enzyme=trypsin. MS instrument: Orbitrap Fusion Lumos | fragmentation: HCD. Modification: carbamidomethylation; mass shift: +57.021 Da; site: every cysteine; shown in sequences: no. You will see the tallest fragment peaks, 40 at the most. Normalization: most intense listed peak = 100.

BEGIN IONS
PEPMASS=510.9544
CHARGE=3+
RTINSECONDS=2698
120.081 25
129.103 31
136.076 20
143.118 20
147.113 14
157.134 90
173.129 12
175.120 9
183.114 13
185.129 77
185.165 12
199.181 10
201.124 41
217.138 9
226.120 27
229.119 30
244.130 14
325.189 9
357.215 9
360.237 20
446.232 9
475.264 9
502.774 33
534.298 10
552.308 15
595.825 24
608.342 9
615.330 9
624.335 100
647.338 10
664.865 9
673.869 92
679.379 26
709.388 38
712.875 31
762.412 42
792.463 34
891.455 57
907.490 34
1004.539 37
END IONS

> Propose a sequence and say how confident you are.
- LAVGSVIESSLDKGR (confidence 0.99)

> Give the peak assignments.
- 157.134: a2
- 173.129: internal-SL-CO
- 175.120: y1
- 183.114: internal-SL-H2O
- 185.129: b2
- 201.124: internal-SL
- 229.119: internal-LD
- 244.130: internal-DK
- 357.215: internal-LDK
- 360.237: y3
- 446.232: y8^2+
- 475.264: y4
- 502.774: y9^2+
- 552.308: y10^2+
- 595.825: y11^2+
- 615.330: y12-H2O^2+
- 624.335: y12^2+
- 664.865: y13-H2O^2+
- 673.869: y13^2+
- 709.388: y14^2+
- 762.412: y7
- 891.455: y8
- 1004.539: y9

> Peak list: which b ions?
b2.

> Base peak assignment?
It is y12^2+ at m/z 624.335: the last 12 residues (GSVIESSLDKGR), charge 2+.

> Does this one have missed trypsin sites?
1 skipped, after K13.